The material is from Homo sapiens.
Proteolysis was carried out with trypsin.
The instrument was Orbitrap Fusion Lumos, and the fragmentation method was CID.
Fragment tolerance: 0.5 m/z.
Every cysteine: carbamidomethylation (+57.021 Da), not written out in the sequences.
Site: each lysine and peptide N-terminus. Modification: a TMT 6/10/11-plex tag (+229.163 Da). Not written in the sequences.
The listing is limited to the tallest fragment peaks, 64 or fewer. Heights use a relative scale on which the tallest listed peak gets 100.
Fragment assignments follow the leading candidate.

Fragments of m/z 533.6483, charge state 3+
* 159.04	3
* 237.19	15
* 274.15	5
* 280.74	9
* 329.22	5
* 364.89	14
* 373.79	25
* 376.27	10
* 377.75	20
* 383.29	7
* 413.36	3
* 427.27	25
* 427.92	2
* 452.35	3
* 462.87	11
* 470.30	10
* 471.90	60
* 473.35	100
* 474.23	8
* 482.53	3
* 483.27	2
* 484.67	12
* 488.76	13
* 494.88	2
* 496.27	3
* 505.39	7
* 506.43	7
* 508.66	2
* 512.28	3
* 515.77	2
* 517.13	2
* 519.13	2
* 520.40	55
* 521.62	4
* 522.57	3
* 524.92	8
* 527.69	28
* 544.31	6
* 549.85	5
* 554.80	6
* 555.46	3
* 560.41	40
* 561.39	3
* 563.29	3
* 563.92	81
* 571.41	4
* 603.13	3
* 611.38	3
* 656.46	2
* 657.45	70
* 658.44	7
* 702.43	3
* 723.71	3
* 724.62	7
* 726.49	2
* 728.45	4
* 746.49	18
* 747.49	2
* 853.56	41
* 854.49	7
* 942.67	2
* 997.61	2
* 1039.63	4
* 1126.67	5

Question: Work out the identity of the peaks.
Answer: 159.04 [Imm-W], 237.19 [y2++ or b2++], 280.74 [y3++], 373.79 [y4++], 376.27 [y1], 377.75 [b5++], 427.27 [b6++], 462.87 [y6-H2O++], 471.90 [y6++], 473.35 [y2], 474.23 [y2 isotope], 520.40 [b7++], 527.69 [parent-H2O+++], 544.31 [b3], 560.41 [y3], 561.39 [y3 isotope], 563.92 [y8++ or b8++], 657.45 [b4], 658.44 [b4 isotope], 728.45 [y4-H2O], 746.49 [y4], 747.49 [y4 isotope], 853.56 [b6], 854.49 [b6 isotope], 942.67 [y6], 1039.63 [b7]

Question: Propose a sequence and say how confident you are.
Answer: DQALPVWSPK (prob. 99%)

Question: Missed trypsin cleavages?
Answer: No missed cleavages.

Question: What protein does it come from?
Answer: TRAF3-interacting JNK-activating modulator (TRAF3IP3, Q9Y228), residues 438 to 447.

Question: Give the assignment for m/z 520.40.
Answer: Ion: b7++. m/z: 520.40. Corresponds to the first 7 residues (DQALPVW), charge 2+.